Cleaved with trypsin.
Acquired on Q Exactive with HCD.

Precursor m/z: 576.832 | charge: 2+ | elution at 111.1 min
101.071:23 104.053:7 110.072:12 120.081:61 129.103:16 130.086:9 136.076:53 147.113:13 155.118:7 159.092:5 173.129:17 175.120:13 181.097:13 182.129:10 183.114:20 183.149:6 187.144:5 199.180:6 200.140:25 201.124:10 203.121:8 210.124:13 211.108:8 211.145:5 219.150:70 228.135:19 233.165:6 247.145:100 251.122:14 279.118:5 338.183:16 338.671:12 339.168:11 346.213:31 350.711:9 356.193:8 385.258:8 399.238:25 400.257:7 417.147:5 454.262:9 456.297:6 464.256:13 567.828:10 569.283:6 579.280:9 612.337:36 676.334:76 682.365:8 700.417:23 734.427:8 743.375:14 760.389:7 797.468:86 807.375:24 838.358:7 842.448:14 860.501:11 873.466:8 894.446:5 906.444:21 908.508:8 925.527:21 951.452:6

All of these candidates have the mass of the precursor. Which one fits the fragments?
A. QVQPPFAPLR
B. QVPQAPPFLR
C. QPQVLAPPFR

Candidate A: QVQPPFAPLR.

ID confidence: high
Labelled peaks: {"a1": 101.071, "immonium F": 120.081, "y1": 175.120, "a2": 200.140, "b2-H2O": 210.124, "b2-NH3": 211.108, "b2": 228.135, "b3-H2O": 338.183, "b3-NH3": 339.168, "y6^2": 350.711, "b3": 356.193, "y3": 385.258, "y7^2": 399.238, "y4": 456.297, "parent-H2O^2": 567.828, "y6": 700.417, "y7": 797.468, "y8-NH3": 908.508, "y8": 925.527}